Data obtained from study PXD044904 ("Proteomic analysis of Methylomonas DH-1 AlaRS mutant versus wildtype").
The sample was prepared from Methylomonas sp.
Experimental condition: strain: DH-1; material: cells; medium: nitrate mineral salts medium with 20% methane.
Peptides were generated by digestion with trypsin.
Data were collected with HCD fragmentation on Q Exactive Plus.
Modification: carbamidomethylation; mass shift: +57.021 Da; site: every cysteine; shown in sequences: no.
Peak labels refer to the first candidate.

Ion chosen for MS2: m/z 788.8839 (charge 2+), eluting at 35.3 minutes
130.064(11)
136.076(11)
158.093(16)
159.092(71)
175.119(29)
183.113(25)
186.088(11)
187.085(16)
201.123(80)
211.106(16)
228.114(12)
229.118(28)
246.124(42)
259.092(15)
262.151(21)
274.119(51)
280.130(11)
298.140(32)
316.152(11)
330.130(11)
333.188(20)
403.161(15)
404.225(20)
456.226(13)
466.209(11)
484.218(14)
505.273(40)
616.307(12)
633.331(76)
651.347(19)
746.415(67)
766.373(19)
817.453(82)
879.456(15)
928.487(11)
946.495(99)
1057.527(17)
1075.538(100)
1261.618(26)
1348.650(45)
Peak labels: 175.119 y1 +R, 262.151 y2 +S, 333.188 y3 +A, 404.225 y4 +A, 505.273 y5 +T, 633.331 y6 +Q, 746.415 y7 +I, 817.453 y8 +A, 946.495 y9 +E, 1075.538 y10 +E, 1261.618 y11 +W, 1348.650 y12 +S, 229.118 b2 +EV, 316.152 b3 +S, 158.093 y1-NH3, 616.307 y6-NH3, 928.487 y9-H2O, 1057.527 y10-H2O, 211.106 b2-H2O, 298.140 b3-H2O, 484.218 b4-H2O, 201.123 a2, 246.124 int SW-CO, 259.092 int EE, 274.119 int SW, 330.130 int EEA, 403.161 int SWE, 159.092 imm(W)
Sequences that fit: {"EVSWEEAIQTAASR": "secure"}
Bond coverage: 12 of 13
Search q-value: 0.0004
From protein: Formate dehydrogenase (A1356_08805, A0AA91I621)
Residues whose order the peaks leave open: E1-V2